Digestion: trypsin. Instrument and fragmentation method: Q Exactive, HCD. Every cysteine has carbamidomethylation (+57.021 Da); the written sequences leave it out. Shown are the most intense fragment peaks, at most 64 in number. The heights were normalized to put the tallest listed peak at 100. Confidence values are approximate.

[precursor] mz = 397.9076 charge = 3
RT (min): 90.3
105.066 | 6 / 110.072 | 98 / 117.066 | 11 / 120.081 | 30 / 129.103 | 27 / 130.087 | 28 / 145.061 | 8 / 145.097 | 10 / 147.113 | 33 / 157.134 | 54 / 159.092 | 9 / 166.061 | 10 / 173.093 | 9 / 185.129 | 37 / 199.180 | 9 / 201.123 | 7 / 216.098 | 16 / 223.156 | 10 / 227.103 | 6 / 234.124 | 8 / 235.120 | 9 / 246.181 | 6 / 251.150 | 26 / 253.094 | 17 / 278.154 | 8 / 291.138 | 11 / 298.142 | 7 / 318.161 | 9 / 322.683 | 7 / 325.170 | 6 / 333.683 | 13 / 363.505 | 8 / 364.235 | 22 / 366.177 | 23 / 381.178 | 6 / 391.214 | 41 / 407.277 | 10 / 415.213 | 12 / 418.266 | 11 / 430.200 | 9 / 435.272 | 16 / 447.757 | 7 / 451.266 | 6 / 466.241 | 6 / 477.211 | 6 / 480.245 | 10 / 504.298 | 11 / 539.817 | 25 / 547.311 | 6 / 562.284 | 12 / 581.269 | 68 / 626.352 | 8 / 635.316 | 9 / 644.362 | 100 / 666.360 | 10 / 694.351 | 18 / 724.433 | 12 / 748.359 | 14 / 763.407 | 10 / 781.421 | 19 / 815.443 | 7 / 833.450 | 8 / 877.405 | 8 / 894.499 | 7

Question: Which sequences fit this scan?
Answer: LALLHPEATVK, probability 99%

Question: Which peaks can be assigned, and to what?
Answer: 110.072 immonium H | 129.103 y1-H2O | 130.087 y1-NH3 | 145.097 internal AT-CO | 147.113 y1 | 157.134 a2 | 173.093 internal AT | 185.129 b2 | 201.123 y4-NH3(2+) | 223.156 internal LH-CO | 227.103 internal PE | 235.120 internal HP | 246.181 y2 | 251.150 internal LH | 298.142 internal PEA | 322.683 y6(2+) | 364.235 internal LLH | 391.214 y7(2+) | 418.266 y4 | 435.272 internal ALLH | 447.757 y8(2+) | 504.298 y9(2+) | 539.817 y10(2+) | 547.311 y5 | 626.352 y6-H2O | 644.362 y6 | 763.407 y7-H2O | 781.421 y7 | 894.499 y8
Further peaks fit a co-eluting peptide: SGTAEWFHMK/3 at m/z 398.52, with 145.061 b2 | 278.154 y2 | 415.213 y3 | 562.284 y4 | 748.359 y5 | 877.405 y6